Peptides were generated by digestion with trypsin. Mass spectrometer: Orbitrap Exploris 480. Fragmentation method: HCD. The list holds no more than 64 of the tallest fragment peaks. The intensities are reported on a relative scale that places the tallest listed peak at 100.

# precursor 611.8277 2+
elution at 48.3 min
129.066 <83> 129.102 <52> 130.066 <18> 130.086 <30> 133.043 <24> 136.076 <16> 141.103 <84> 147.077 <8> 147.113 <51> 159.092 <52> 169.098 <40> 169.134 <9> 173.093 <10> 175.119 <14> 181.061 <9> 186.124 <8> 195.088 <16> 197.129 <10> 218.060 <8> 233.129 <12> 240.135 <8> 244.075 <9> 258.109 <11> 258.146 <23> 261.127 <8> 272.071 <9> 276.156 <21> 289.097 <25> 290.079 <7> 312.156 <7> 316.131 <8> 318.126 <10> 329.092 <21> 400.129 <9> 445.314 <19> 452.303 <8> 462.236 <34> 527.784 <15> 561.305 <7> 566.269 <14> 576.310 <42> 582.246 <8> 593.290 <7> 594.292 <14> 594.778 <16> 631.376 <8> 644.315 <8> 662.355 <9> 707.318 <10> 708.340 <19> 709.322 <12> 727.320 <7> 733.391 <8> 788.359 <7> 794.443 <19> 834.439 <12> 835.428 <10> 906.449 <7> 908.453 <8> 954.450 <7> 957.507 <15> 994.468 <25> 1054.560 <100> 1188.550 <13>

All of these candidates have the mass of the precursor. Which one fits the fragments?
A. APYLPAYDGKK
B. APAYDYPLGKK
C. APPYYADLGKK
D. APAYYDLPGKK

Answer: C (APPYYADLGKK). How many b and y ions match? 5 for A, 7 for B, 9 for C and 7 for D.

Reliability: 99%
Peak assignments: 147.113 [y1 +K]; 445.314 [y4 +LGK]; 631.376 [y6 +AD]; 794.443 [y7 +Y]; 957.507 [y8 +Y]; 1054.560 [y9 +P]; 527.784 [y9^2]; 576.310 [y10^2 +P]; 169.098 [b2 +AP]; 129.102 [y1-H2O]; 130.086 [y1-NH3]; 141.103 [a2]; 136.076 [immonium Y]
Apparently also in the isolation window: GAEC[Carbamidomethyl]GAVGHC[Carbamidomethyl]TATVWEK (3+, m/z 611.61): 129.066 [b2]; 258.109 [b3]; 276.156 [y2]; 462.236 [y3]; 561.305 [y4]; 662.355 [y5]; 733.391 [y6]; 834.439 [y7]; 994.468 [y8]; 1188.550 [y10]